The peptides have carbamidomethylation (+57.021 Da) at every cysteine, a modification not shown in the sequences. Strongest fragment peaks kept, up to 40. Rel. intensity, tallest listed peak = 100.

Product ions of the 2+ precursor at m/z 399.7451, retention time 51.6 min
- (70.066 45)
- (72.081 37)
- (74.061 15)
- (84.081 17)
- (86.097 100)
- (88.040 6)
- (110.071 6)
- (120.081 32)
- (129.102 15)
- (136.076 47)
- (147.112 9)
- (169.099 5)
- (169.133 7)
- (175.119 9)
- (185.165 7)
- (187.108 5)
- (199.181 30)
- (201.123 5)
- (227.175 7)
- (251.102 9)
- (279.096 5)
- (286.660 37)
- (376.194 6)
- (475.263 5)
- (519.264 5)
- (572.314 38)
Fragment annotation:
y1 +R: 175.119
y3 +NS: 376.194
y4 +V: 475.263
y5 +P: 572.314
y5++: 286.660
b2 +LL: 227.175
a2: 199.181
P immonium: 70.066
V immonium: 72.081
L/I immonium: 86.097
Candidate: LLPVNSR, 90%
PTMs: none | Formula: C35H63N11O10 | Share of listed intensity explained: 62% | Cleavages seen: 4 of 6 | Protein match: Proteasome subunit beta (PSB_3, B8LBU0) | Order taken from the database: N5-S6

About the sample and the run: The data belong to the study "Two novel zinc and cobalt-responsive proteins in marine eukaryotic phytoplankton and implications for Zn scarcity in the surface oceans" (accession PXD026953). Sample conditions: organism: Thalassiosira pseudonana; strain: CCMP1335; material: whole cells; treatment: zinc added (no cobalt); time: log phase; medium: EDTA-buffered trace metal seawater medium. Peptides were generated by digestion with trypsin. Source instrument: Q Exactive.